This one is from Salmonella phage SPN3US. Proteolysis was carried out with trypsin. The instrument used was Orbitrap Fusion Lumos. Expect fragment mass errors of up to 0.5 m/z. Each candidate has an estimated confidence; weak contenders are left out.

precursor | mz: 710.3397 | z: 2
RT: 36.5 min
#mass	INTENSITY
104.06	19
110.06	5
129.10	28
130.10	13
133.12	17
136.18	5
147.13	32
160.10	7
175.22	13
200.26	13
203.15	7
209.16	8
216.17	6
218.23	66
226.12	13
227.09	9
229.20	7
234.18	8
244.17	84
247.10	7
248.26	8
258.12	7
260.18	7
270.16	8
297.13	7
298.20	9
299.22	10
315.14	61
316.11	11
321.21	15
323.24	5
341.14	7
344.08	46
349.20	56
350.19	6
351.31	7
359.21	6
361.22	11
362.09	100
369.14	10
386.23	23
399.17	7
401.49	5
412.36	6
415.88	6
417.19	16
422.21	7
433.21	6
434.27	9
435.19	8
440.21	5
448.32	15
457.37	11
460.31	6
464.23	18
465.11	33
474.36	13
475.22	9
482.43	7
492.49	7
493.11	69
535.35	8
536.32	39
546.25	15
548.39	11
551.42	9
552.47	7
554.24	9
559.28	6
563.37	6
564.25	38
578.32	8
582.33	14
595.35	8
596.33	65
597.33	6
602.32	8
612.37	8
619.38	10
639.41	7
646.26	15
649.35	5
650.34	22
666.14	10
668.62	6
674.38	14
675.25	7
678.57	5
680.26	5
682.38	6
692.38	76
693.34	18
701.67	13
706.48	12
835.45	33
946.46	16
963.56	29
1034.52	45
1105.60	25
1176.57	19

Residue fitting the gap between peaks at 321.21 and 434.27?
The peaks are 113.06 apart, matching leucine or isoleucine (L/I) with residue mass 113.08.

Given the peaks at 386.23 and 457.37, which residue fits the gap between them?
The residue matching the gap of 71.14 is alanine (A), residue mass 71.04.

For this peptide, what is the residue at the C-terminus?
Lysine (K)

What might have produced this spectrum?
{"DQAAAQESANLSSK": "high"}

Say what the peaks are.
129.10 y(1)-H2O, 147.13 y(1), 226.12 b(2)-H2O, 234.18 y(2), 244.17 b(2), 297.13 b(3)-H2O, 298.20 b(3)-NH3, 315.14 b(3), 321.21 y(3), 369.14 b(4)-NH3, 386.23 b(4), 434.27 y(4), 440.21 b(5)-NH3, 457.37 b(5), 482.43 y(9) 2+, 548.39 y(5), 602.32 y(6)-NH3, 619.38 y(6), 706.48 y(7), 835.45 y(8), 946.46 y(9)-NH3, 963.56 y(9), 1034.52 y(10), 1105.60 y(11), 1176.57 y(12)